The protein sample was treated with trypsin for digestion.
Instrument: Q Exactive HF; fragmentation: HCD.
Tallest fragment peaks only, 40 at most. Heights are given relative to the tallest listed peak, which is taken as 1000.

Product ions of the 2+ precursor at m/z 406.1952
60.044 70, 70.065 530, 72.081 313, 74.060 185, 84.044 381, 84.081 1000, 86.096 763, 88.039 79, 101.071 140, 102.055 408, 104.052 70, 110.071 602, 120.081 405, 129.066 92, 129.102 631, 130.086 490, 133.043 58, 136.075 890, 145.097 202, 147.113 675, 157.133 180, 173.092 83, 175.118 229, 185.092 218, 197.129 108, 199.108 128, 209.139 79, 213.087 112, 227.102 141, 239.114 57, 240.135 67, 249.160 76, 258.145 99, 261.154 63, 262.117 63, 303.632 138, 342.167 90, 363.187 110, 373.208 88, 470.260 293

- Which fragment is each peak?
  y1 (147.113) | y3 (373.208) | y4 (470.260) | b2 (213.087) | y1-18 (129.102) | y1-17 (130.086) | y2-18 (258.145) | a1 (88.039) | a2 (185.092) | imm P (70.065) | imm E-18 (84.044) | imm K-17 (84.081) | imm E (102.055)

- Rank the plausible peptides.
    DPEPPEK | 95%

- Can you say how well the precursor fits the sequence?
  Compared with the calculated m/z (406.1953), the error amounts to -0.1 ppm.

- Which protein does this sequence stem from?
  Exosome complex component 10 (EXOSC10, Q01780, Homo sapiens), residues 807 to 813.

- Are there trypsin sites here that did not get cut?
  There are none.

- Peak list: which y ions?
  y1, y3 and y4.